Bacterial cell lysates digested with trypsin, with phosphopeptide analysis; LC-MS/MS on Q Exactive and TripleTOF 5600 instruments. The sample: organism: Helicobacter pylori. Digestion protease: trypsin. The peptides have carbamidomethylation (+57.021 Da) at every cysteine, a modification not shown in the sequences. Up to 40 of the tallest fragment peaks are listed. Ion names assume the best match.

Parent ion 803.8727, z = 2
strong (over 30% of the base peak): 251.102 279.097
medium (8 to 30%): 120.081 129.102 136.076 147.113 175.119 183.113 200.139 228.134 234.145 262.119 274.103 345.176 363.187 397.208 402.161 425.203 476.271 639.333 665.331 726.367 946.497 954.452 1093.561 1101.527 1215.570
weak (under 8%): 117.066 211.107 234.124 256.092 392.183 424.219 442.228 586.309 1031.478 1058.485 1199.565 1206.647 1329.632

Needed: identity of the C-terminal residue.
That is lysine (K).

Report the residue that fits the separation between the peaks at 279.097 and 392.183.
The separation is 113.086, consistent with leucine or isoleucine (L/I) at residue mass 113.084.

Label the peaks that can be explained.
* 251.10 = a2
* 279.10 = b2
* 136.08 = immonium Y
* 234.15 = y2
* 1215.57 = y10
* 954.45 = y8
* 228.13 = int. IN
* 120.08 = immonium F
* 1101.53 = y9
* 200.14 = int. IN-CO
* 639.33 = y5
* 147.11 = y1
* 476.27 = y4
* 345.18 = y3-H2O
* 129.10 = y1-H2O
* 363.19 = y3
* 726.37 = y6
* 262.12 = int. NF
* 234.12 = int. NF-CO
* 392.18 = b3

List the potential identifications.
DYINFNNSYLESK 99%

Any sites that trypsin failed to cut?
None were missed.

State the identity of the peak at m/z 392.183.
m/z 392.183 corresponds to b3, i.e. the first 3 residues (DYI), charge 1+.

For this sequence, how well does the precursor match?
The expected m/z is 803.8728, making the error -0.2 ppm.